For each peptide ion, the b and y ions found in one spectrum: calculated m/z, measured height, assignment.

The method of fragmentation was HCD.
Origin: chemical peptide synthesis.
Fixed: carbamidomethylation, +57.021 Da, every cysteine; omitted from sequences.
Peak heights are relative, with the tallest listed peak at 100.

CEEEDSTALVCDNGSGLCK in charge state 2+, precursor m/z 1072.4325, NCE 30
290.0805 : 39 "b(2)"
307.1435 : 25 "y(2)"
419.1231 : 34 "b(3)"
477.2490 : 12 "y(4)"
548.1657 : 15 "b(4)"
621.3025 : 16 "y(6)"
663.1926 : 20 "b(5)"
735.3454 : 29 "y(7)"
750.2247 : 5 "b(6)"
850.3723 : 14 "y(8)"
922.3094 : 14 "b(8)"
1010.4030 : 100 "y(9)"
1035.3936 : 7 "b(9)"
1109.4714 : 81 "y(10)"
1134.4619 : 5 "b(10)"
1222.5554 : 55 "y(11)"
1293.5925 : 37 "y(12)"
1394.6403 : 7 "y(13)"
1481.6722 : 18 "y(14)"
1596.6992 : 12 "y(15)"

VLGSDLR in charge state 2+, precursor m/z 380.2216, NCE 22
175.1190 : 1 "y(1)"
213.1598 : 19 "b(2)"
270.1812 : 1 "b(3)"
274.1454 : 1 "y(5)++"
288.2030 : 15 "y(2)"
330.6874 : 5 "y(6)++"
357.2133 : 1 "b(4)"
403.2299 : 1 "y(3)"
472.2402 : 1 "b(5)"
490.2620 : 3 "y(4)"
547.2834 : 100 "y(5)"
660.3675 : 24 "y(6)"

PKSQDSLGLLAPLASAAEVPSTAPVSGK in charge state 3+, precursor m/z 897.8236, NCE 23
147.1128 : 1 "y(1)"
204.1343 : 1 "y(2)"
226.1550 : 2 "b(2)"
291.1663 : 3 "y(3)"
313.1870 : 1 "b(3)"
390.2347 : 1 "y(4)"
422.2322 : 11 "y(9)++"
441.2456 : 1 "b(4)"
463.7507 : 1 "b(9)++"
471.7664 : 2 "y(10)++"
487.2875 : 16 "y(5)"
520.2928 : 1 "b(10)++"
555.8113 : 2 "b(11)++"
556.2725 : 2 "b(5)"
558.3246 : 3 "y(6)"
604.3377 : 2 "b(12)++"
643.3046 : 1 "b(6)"
659.3723 : 2 "y(7)"
660.8797 : 3 "b(13)++"
696.3983 : 5 "b(14)++"
739.9143 : 5 "b(15)++"
746.4043 : 3 "y(8)"
756.3887 : 4 "b(7)"
775.4329 : 6 "b(16)++"
791.4278 : 9 "y(17)++"
810.9514 : 9 "b(17)++"
813.4101 : 2 "b(8)"
826.9464 : 2 "y(18)++"
843.4570 : 100 "y(9)"
875.4727 : 27 "b(18)++"
925.0069 : 16 "b(19)++"
926.4942 : 7 "b(9)"
942.5255 : 15 "y(10)"
1017.0493 : 1 "b(21)++"
1039.5782 : 8 "b(10)"
1067.5731 : 1 "b(22)++"
1071.5681 : 13 "y(11)"
1103.0917 : 1 "b(23)++"
1110.6154 : 19 "b(11)"
1142.6052 : 14 "y(12)"
1207.6681 : 1 "b(12)"
1213.6423 : 3 "y(13)"
1244.6683 : 1 "b(26)++"
1300.6743 : 6 "y(14)"
1320.7522 : 2 "b(13)"
1371.7114 : 2 "y(15)"
1391.7893 : 2 "b(14)"
1478.8213 : 1 "b(15)"
1484.7955 : 1 "y(16)"
1549.8584 : 1 "b(16)"
1581.8483 : 2 "y(17)"
1620.8955 : 1 "b(17)"
1652.8854 : 1 "y(18)"
1749.9381 : 1 "b(18)"
1849.0066 : 1 "b(19)"

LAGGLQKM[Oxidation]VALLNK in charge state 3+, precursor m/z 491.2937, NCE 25
147.1128 : 3 "y(1)"
185.1284 : 19 "b(2)"
242.1499 : 2 "b(3)"
244.1656 : 1 "y(4)++"
261.1557 : 7 "y(2)"
299.1714 : 1 "b(4)"
374.2398 : 4 "y(3)"
408.2258 : 2 "b(8)++"
412.2554 : 1 "b(5)"
457.7600 : 2 "b(9)++"
466.7835 : 2 "y(8)++"
487.3239 : 6 "y(4)"
493.2786 : 2 "b(10)++"
530.8128 : 2 "y(9)++"
540.3140 : 1 "b(6)"
558.3610 : 8 "y(5)"
587.3549 : 2 "y(10)++"
615.8655 : 6 "y(11)++"
644.3763 : 100 "y(12)++"
657.4294 : 3 "y(6)"
668.4090 : 2 "b(7)"
679.8948 : 65 "y(13)++"
804.4648 : 2 "y(7)"
815.4444 : 2 "b(8)"
914.5128 : 2 "b(9)"
932.5598 : 2 "y(8)"
985.5499 : 2 "b(10)"
1060.6183 : 1 "y(9)"
1098.6340 : 1 "b(11)"

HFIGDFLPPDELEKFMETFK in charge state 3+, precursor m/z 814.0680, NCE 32
147.1128 : 7 "y(1)"
285.1346 : 43 "b(2)"
294.1812 : 8 "y(2)"
359.1714 : 1 "b(6)++"
395.2289 : 7 "y(3)"
398.2187 : 10 "b(3)"
415.7134 : 1 "b(7)++"
455.2401 : 2 "b(4)"
465.7413 : 2 "y(7)++"
524.2715 : 5 "y(4)"
530.2626 : 2 "y(8)++"
570.2671 : 14 "b(5)"
586.8046 : 2 "y(9)++"
651.3259 : 4 "y(10)++"
655.3120 : 5 "y(5)"
691.3430 : 1 "b(12)++"
717.3355 : 36 "b(6)"
757.3658 : 12 "y(12)++"
805.8922 : 100 "y(13)++"
830.4196 : 51 "b(7)"
862.4342 : 3 "y(14)++"
927.4723 : 1 "b(8)"
930.4753 : 7 "y(7)"
935.9684 : 1 "y(15)++"
993.4819 : 1 "y(16)++"
1021.9926 : 3 "y(17)++"
1023.4875 : 1 "b(17)++"
1059.5179 : 7 "y(8)"
1078.5347 : 4 "y(18)++"
1139.5520 : 1 "b(10)"
1152.0688 : 1 "y(19)++"
1172.6021 : 3 "y(9)"
1268.5946 : 2 "b(11)"
1301.6447 : 2 "y(10)"
1381.6787 : 1 "b(12)"
1416.6715 : 2 "y(11)"
1510.7213 : 1 "b(13)"
1513.7244 : 11 "y(12)"
1610.7771 : 12 "y(13)"

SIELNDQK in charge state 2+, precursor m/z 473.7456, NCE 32
147.1128 : 9 "y(1)"
201.1234 : 40 "b(2)"
275.1714 : 26 "y(2)"
309.1663 : 1 "y(5)++"
330.1660 : 8 "b(3)"
390.1983 : 12 "y(3)"
430.2296 : 1 "y(7)++"
504.2412 : 24 "y(4)"
617.3253 : 32 "y(5)"
672.3199 : 1 "b(6)"
746.3679 : 100 "y(6)"
800.3785 : 1 "b(7)"
859.4520 : 1 "y(7)"

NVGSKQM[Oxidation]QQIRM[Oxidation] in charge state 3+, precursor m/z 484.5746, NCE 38
166.0532 : 100 "y(1)"
214.1186 : 33 "b(2)"
322.1544 : 43 "y(2)"
435.2384 : 48 "y(3)"
547.7759 : 23 "y(8)++"
563.2970 : 40 "y(4)"
565.7848 : 12 "b(10)++"
619.8026 : 49 "y(10)++"
691.3556 : 33 "y(5)"
966.4495 : 15 "y(7)"

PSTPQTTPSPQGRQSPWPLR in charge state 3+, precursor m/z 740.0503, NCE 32
175.1190 : 59 "y(1)"
185.0921 : 33 "b(2)"
286.1397 : 17 "b(3)"
334.6976 : 2 "y(5)++"
385.2558 : 4 "y(3)"
511.2511 : 5 "b(5)"
548.8041 : 3 "y(9)++"
661.3598 : 9 "y(11)++"
668.3879 : 3 "y(5)"
704.8759 : 3 "y(12)++"
753.4022 : 73 "y(13)++"
803.9261 : 26 "y(14)++"
854.4499 : 98 "y(15)++"
883.4785 : 2 "y(7)"
918.4792 : 20 "y(16)++"
967.0056 : 100 "y(17)++"
1017.5294 : 18 "y(18)++"
1022.5160 : 3 "b(19)++"
1061.0454 : 12 "y(19)++"

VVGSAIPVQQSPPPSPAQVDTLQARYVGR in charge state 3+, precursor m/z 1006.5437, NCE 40
175.1190 : 34 "y(1)"
199.1441 : 39 "b(2)"
232.1404 : 12 "y(2)"
256.1656 : 17 "b(3)"
331.2088 : 9 "y(3)"
343.1976 : 7 "b(4)"
414.2347 : 24 "b(5)"
494.2722 : 27 "y(4)"
532.3040 : 23 "y(9)++"
721.4104 : 7 "y(6)"
738.8995 : 5 "y(13)++"
787.4259 : 30 "y(14)++"
830.9419 : 9 "y(15)++"
879.4683 : 43 "y(16)++"
927.9947 : 85 "y(17)++"
976.5211 : 100 "y(18)++"
1020.0370 : 34 "y(19)++"
1063.6007 : 52 "y(9)"
1084.0664 : 11 "y(20)++"
1197.6299 : 6 "y(22)++"
1246.1562 : 63 "y(23)++"
1459.7778 : 5 "y(28)++"
1573.8445 : 9 "y(14)"
1740.9279 : 12 "b(18)"
1854.9821 : 6 "y(17)"